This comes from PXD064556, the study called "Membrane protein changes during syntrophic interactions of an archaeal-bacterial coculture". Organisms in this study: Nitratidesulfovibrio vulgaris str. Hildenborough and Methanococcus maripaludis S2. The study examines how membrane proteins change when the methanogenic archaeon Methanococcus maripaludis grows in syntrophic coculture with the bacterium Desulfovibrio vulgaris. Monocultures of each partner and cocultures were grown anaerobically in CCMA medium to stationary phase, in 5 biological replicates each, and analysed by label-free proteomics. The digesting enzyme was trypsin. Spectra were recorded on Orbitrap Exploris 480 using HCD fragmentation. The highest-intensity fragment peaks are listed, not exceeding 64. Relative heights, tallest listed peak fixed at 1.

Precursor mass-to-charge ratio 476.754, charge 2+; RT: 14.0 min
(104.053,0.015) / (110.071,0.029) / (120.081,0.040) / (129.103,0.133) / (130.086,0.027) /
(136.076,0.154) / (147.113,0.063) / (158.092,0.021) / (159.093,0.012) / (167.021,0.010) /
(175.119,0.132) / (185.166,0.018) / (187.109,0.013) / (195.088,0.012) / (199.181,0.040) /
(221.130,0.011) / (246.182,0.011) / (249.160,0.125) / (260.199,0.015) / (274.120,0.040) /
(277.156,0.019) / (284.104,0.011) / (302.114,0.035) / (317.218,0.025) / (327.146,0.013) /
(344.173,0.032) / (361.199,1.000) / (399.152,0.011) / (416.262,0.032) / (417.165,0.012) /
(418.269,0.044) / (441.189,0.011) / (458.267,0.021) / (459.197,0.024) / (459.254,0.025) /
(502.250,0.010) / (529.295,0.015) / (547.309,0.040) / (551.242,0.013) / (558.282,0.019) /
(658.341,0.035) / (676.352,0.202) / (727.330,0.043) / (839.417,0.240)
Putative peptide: IYEETGIK (confidence 99%)
Mods: none | Formula: C43H69N9O15 | Calculated monoisotopic mass: 951.4913 Da | Backbone bonds with an ion: 7 of 7 | Protein: Dihydropteroate synthase, DHPS:Dihydropteroate synthase-related protein synthase-related protein (MMP1580, Q6LWX4) | Location: 78-85 | Observed mass: 951.493 Da
Matched peaks:
839.417 → y7
676.352 → y6
136.076 → immonium Y
129.103 → y1-H2O
249.160 → a2
147.113 → y1
418.269 → y4
547.309 → y5
658.341 → y6-H2O
130.086 → y1-NH3
317.218 → y3
277.156 → b2
529.295 → y5-H2O
260.199 → y2
417.165 → int EETG